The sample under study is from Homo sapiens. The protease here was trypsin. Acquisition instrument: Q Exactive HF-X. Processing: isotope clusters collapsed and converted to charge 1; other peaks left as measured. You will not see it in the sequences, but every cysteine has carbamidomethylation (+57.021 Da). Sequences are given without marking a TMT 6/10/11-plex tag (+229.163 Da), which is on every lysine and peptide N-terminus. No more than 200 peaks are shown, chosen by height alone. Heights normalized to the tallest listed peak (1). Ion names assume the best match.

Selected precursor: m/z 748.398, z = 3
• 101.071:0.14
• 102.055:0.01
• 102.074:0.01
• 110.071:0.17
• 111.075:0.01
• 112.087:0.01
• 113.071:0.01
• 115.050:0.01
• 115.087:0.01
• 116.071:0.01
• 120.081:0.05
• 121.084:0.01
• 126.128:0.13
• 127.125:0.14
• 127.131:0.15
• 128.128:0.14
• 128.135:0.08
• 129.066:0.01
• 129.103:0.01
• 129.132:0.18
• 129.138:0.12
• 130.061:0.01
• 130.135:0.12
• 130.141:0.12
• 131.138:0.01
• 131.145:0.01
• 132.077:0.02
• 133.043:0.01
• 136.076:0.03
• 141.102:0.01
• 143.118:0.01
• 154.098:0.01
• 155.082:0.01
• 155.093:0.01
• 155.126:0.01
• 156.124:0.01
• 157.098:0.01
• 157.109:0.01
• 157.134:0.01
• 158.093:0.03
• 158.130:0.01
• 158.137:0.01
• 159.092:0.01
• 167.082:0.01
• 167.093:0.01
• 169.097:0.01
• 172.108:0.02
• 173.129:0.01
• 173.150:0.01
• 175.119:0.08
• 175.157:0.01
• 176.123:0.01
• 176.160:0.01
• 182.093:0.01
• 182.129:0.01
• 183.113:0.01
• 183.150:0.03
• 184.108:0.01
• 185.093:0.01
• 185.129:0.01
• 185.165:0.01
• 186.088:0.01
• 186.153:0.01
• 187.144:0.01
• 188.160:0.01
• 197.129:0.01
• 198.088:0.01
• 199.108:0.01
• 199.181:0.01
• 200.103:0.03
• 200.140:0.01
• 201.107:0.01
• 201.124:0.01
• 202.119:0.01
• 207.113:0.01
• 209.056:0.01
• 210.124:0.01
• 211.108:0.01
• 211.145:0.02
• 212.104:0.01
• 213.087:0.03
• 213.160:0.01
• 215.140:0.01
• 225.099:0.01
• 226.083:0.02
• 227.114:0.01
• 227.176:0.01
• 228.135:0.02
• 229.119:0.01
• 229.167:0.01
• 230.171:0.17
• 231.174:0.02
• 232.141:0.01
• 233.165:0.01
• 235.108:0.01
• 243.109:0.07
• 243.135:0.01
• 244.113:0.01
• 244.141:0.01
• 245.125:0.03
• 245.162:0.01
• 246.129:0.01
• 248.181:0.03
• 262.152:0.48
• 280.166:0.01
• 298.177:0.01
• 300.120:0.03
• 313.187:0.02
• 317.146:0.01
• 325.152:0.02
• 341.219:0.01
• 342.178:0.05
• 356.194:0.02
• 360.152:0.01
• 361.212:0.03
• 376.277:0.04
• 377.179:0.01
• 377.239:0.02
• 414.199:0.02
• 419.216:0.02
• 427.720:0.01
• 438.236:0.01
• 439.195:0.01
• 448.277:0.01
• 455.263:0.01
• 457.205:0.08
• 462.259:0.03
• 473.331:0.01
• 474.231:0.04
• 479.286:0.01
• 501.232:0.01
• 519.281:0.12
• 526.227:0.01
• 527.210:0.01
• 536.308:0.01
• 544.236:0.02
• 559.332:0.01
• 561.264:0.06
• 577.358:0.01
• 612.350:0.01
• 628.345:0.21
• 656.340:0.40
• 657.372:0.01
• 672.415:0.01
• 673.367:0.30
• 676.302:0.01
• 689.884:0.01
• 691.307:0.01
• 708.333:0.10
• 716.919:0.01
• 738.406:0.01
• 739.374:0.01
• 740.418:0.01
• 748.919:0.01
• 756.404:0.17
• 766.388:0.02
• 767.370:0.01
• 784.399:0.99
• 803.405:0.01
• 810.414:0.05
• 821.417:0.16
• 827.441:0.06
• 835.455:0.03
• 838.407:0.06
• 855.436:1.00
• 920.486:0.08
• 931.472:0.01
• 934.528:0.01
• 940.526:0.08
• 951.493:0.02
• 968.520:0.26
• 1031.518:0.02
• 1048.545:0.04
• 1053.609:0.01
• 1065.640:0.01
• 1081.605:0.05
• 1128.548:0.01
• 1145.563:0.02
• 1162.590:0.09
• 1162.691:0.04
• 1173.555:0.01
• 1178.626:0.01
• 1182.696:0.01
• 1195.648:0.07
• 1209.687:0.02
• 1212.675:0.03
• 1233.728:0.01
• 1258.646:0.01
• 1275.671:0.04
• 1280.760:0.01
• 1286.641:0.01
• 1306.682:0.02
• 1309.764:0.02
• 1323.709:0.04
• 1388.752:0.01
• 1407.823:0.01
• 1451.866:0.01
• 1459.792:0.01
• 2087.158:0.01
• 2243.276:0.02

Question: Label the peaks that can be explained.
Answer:
  101.07 Q immonium
  102.07 Q immonium isotope
  110.07 H immonium
  111.08 H immonium isotope
  112.09 R-NH3 immonium
  120.08 F immonium
  121.08 F immonium isotope
  126.13 reporter ion
  127.13 reporter ion
  127.13 reporter ion
  128.13 reporter ion
  128.14 reporter ion
  129.13 reporter ion
  129.14 reporter ion
  130.14 reporter ion
  130.14 reporter ion
  131.14 reporter ion
  131.15 reporter ion
  157.10 internal SP-CO
  157.11 y1-H2O
  157.13 internal AL-CO
  158.09 y1-NH3
  167.08 internal SP-H2O
  172.11 internal QA-CO
  175.12 y1
  176.12 y1 isotope
  185.09 internal SP
  185.13 internal AL
  185.17 internal VL-CO
  199.18 internal LI-CO
  200.10 internal QA
  200.14 internal IN-CO
  201.11 internal QA isotope
  207.11 internal FS-CO
  213.09 internal PD
  213.16 internal VL
  227.18 internal LI
  228.14 internal IN
  230.17 intact tag
  231.17 intact tag isotope
  235.11 internal FS
  243.11 internal NQ
  244.11 internal NQ isotope
  244.14 y2-H2O
  245.13 y2-NH3
  246.13 y2-NH3 isotope
  262.15 y2
  300.12 internal SPD
  313.19 internal QAL
  341.22 internal LIN
  342.18 internal NQV
  356.19 internal INQ
  360.15 y3-NH3
  361.21 b1
  377.18 y3
  419.22 b6-H2O 2+
  455.26 internal INQV
  457.21 y4-NH3
  462.26 b2
  474.23 y4
  519.28 b3
  544.24 y5-NH3
  561.26 y5
  628.35 a4
  656.34 b4
  691.31 y6-NH3
  708.33 y6
  756.40 a5
  766.39 b5-H2O
  767.37 b5-NH3
  784.40 b5
  803.41 y7-H2O
  821.42 y7
  827.44 a6
  838.41 b6-NH3
  855.44 b6
  920.49 y8
  940.53 a7
  951.49 b7-NH3
  968.52 b7
  1031.52 y9-NH3
  1048.55 y9
  1053.61 a8
  1081.61 b8
  1145.56 y10-NH3
  1162.59 y10
  1178.63 b9-NH3
  1195.65 b9
  1258.65 y11-NH3
  1275.67 y11
  1306.68 b10-NH3
  1323.71 b10
  1388.75 y12
  1459.79 y13

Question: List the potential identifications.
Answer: MTGHQALINQVLFSPDSR, near certain